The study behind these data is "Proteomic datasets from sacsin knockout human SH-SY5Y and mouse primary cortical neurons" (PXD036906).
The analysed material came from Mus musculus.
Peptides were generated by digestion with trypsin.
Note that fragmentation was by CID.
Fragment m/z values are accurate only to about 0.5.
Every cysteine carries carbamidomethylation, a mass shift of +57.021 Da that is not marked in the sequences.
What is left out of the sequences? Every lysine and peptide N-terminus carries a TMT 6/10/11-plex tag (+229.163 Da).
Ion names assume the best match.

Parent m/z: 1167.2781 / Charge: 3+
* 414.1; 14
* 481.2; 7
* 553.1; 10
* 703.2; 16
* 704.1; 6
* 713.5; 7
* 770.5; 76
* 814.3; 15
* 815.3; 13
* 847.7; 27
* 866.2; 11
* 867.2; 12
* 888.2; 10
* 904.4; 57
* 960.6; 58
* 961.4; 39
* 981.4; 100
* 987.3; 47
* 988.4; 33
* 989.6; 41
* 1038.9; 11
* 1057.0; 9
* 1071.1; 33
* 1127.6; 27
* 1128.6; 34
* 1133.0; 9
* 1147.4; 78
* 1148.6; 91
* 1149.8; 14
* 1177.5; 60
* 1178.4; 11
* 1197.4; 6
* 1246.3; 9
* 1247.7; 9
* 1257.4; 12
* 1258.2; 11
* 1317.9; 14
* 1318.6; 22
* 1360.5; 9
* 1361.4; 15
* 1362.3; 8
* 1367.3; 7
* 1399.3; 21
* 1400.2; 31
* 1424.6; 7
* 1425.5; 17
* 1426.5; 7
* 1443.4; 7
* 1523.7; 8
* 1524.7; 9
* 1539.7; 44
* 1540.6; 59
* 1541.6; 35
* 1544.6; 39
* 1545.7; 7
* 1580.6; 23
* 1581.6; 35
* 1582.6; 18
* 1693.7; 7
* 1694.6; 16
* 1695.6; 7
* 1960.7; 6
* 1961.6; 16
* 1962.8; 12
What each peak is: 414.1 (y4) | 703.2 (y7 +SSD) | 866.2 (y8 +Y) | 1147.4 (y11 +PAL) | 1246.3 (y12 +V) | 1360.5 (y13 +N) | 1523.7 (y14 +Y) | 1580.6 (y15 +G) | 1960.7 (y19) | 981.4 (y19^2) | 1038.9 (y20^2 +D) | 1257.4 (y25^2) | 481.2 (b2 +NH) | 888.2 (b5 +PFY) | 987.3 (b6 +V) | 1197.4 (b8 +PL) | 1424.6 (b11 +GAV) | 1539.7 (b12 +D) | 770.5 (b12^2) | 960.6 (b16^2) | 1127.6 (b19^2 +GYN) | 1177.5 (b20^2 +V) | 1317.9 (b23^2 +PAL) | 1399.3 (b24^2 +Y) | 847.7 (y16^2 or b14^2) | 904.4 (y17^2 or b15^2) | 704.1 (y7+i) | 988.4 (b6+i) | 1524.7 (y14+i)
Proposed peptide: NHPFYVPLGAVDPGLLGYNVPALYSSDPAAR, confident
Modified residues: only the fixed ones | Precursor mass error: -0.4 ppm | Explained intensity: 53% | Backbone bonds with an ion: 14 of 30 | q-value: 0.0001 | Protein's organism: Mus musculus | Measured neutral mass: 3498.812 Da